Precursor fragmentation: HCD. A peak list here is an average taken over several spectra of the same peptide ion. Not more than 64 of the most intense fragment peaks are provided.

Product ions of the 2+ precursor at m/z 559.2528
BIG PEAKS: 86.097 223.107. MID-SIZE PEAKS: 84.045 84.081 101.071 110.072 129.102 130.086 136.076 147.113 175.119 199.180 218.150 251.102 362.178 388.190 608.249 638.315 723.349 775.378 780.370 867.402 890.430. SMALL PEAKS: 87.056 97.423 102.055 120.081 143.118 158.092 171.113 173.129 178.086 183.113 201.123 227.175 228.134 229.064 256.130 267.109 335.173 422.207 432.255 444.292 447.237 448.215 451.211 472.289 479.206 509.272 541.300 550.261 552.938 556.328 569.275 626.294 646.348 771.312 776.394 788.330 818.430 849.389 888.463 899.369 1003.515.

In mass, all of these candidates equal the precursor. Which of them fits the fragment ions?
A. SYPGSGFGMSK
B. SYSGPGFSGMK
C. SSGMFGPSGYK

Answer: B, SYSGPGFSGMK.

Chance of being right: 0.99
Interpreted peaks: y1+ +K at 147.113; y3+ +GM at 335.173; y4+ +S at 422.207; y5+ +F at 569.275; y6+ +G at 626.294; y7+ +P at 723.349; y7++ at 362.178; y8+ +G at 780.370; y9+ +S at 867.402; b2+ +SY at 251.102; y1-H2O+ at 129.102; y1-NH3+ at 130.086; y9-H2O+ at 849.389; a2+ at 223.107; imm. K-NH3 at 84.081; imm. F at 120.081; imm. Y at 136.076